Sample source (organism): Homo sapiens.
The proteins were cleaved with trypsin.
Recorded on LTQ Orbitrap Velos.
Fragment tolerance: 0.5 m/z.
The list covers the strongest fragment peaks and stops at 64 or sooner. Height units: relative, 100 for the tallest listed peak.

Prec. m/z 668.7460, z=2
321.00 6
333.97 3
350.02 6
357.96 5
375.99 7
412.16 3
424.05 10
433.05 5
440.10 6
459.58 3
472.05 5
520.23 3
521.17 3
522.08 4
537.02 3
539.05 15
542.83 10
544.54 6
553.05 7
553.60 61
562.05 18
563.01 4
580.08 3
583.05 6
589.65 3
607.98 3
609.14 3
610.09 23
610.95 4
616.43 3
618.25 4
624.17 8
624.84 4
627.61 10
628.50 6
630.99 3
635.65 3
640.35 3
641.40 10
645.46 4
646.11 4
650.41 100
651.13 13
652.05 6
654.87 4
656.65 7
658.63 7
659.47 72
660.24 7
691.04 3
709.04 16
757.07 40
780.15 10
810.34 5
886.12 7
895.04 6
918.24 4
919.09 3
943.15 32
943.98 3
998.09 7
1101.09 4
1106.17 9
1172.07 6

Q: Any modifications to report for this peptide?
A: Yes, it has oxidation on M6.

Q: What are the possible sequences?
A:
1. ETYGEM(+15.99)ADCCAK (99%)

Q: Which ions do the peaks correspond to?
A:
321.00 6 y3
333.97 3 ?
350.02 6 ?
357.96 5 ?
375.99 7 b3-H2O
412.16 3 ?
424.05 10 y4
433.05 5 b4-H2O
440.10 6 ?
459.58 3 ?
472.05 5 y9(2+)
520.23 3 ?
521.17 3 ?
522.08 4 y5-NH3
537.02 3 ?
539.05 15 y5
542.83 10 ?
544.54 6 ?
553.05 7 ?
553.60 61 y10(2+)
562.05 18 b5-H2O
563.01 4 b5-H2O M+1
580.08 3 b5
583.05 6 ?
589.65 3 ?
607.98 3 ?
609.14 3 ?
610.09 23 y6
610.95 4 y6 M+1
616.43 3 ?
618.25 4 ?
624.17 8 ?
624.84 4 ?
627.61 10 ?
628.50 6 ?
630.99 3 ?
635.65 3 ?
640.35 3 ?
641.40 10 ?
645.46 4 ?
646.11 4 ?
650.41 100 ?
651.13 13 ?
652.05 6 ?
654.87 4 ?
656.65 7 ?
658.63 7 ?
659.47 72 parent-H2O(2+)
660.24 7 ?
691.04 3 ?
709.04 16 b6-H2O
757.07 40 y7
780.15 10 b7-H2O
810.34 5 ?
886.12 7 y8
895.04 6 ?
918.24 4 ?
919.09 3 ?
943.15 32 y9
943.98 3 y9 M+1
998.09 7 b9-H2O
1101.09 4 b10-H2O
1106.17 9 y10
1172.07 6 ?

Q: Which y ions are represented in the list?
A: y3, y4, y5, y6, y7, y8, y9 and y10.

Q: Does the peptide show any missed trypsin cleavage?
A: None.

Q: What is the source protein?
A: Albumin (ALB, P02768), residues 106 to 117.